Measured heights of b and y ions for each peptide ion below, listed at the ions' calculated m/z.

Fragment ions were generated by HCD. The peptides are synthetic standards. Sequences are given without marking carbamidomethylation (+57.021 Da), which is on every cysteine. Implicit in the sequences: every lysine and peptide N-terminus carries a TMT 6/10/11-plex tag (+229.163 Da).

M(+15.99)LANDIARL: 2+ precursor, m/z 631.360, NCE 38
1. 359.2401;3999 <y3>
2. 377.2056;1333 <b1>
3. 472.3242;9999 <y4>
4. 772.4312;1999 <y7>
5. 790.3967;1999 <b5>
6. 885.5153;1333 <y8>

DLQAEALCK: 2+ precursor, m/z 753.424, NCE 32
1. 345.1971;9999 <b1>
2. 376.2757;4199 <y1>
3. 458.2812;5400 <b2>
4. 536.3064;6401 <y2>
5. 586.3398;8100 <b3>
6. 649.3904;4099 <y3>
7. 657.3769;4099 <b4>
8. 720.4276;6000 <y4>
9. 786.4195;7299 <b5>
10. 849.4702;3701 <y5>
11. 857.4566;6601 <b6>
12. 920.5073;5800 <y6>
13. 970.5406;4099 <b7>
14. 1048.5658;3300 <y7>
15. 1130.5713;1500 <b8>
16. 1161.6499;3200 <y8>

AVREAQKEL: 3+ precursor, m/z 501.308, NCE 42
1. 132.1019;2610 <y1>
2. 278.6920;5654 <b3++>
3. 301.2073;8695 <b1>
4. 343.2133;1883 <b4++>
5. 378.7319;870 <b5++>
6. 400.2757;9999 <b2>
7. 442.7612;2754 <b6++>
8. 551.8245;1594 <y7++>
9. 601.3588;1594 <y8++>
10. 618.4024;7826 <y3>
11. 685.4194;724 <b4>
12. 746.4610;2898 <y4>
13. 756.4565;1594 <b5>
14. 817.4981;3767 <y5>
15. 884.5151;3479 <b6>
16. 946.5406;2610 <y6>

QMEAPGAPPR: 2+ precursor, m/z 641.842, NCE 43
1. 175.1190;6093 <y1>
2. 272.1717;1875 <y2>
3. 358.2288;9530 <b1>
4. 369.2245;6249 <y3>
5. 440.2616;1406 <y4>
6. 489.2693;3593 <b2>
7. 497.2831;625 <y5>
8. 594.3358;4687 <y6>
9. 618.3119;9999 <b3>
10. 665.3729;6249 <y7>
11. 689.3490;9218 <b4>
12. 786.4017;469 <b5>
13. 794.4155;1875 <y8>
14. 843.4232;5624 <b6>
15. 914.4603;3593 <b7>
16. 925.4560;3281 <y9>
17. 1108.5658;781 <b9>

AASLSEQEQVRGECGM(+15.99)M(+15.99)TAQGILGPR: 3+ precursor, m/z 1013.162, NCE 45
1. 175.1190;3000 <y1>
2. 272.1717;2600 <y2>
3. 301.2073;9701 <b1>
4. 329.1932;3300 <y3>
5. 372.2444;6201 <b2>
6. 442.2773;2300 <y4>
7. 459.2765;9101 <b3>
8. 555.3613;800 <y5>
9. 572.3605;6401 <b4>
10. 612.3828;2500 <y6>
11. 659.3926;6098 <b5>
12. 714.8859;1200 <b11++>
13. 740.4413;1200 <y7>
14. 743.3966;400 <b12++>
15. 788.4351;5898 <b6>
16. 807.9179;1800 <b13++>
17. 811.4785;9999 <y8>
18. 887.9332;900 <b14++>
19. 912.5261;3501 <y9>
20. 916.4937;5000 <b7>
21. 1045.5364;3601 <b8>
22. 1173.5948;2700 <b9>
23. 1272.6633;900 <b10>

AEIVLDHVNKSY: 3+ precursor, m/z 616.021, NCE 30
1. 182.0812;200 <y1>
2. 301.2073;400 <b1>
3. 420.2448;100 <y5++>
4. 430.2499;900 <b2>
5. 488.7743;3100 <y6++>
6. 504.2898;9999 <b7++>
7. 543.3340;2500 <b3>
8. 546.2878;500 <y7++>
9. 553.8240;2700 <b8++>
10. 610.8455;1300 <b9++>
11. 626.3711;2199 <y3>
12. 642.4024;3200 <b4>
13. 708.9061;100 <y10++>
14. 740.4140;6699 <y4>
15. 755.4865;1100 <b5>
16. 839.4824;2700 <y5>
17. 870.5134;6401 <b6>
18. 976.5413;300 <y6>
19. 1091.5682;200 <y7>

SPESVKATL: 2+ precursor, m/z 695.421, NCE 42
1. 317.2022;9999 <b1>
2. 543.2976;2500 <b3>
3. 543.8316;2700 <b6++>
4. 579.3502;1300 <b7++>
5. 629.8740;1000 <b8++>
6. 630.3297;3899 <b4>
7. 661.4446;3401 <y4>
8. 729.3980;2300 <b5>
9. 760.5130;1000 <y5>
10. 847.5450;1700 <y6>
11. 976.5876;600 <y7>
12. 1073.6404;3100 <y8>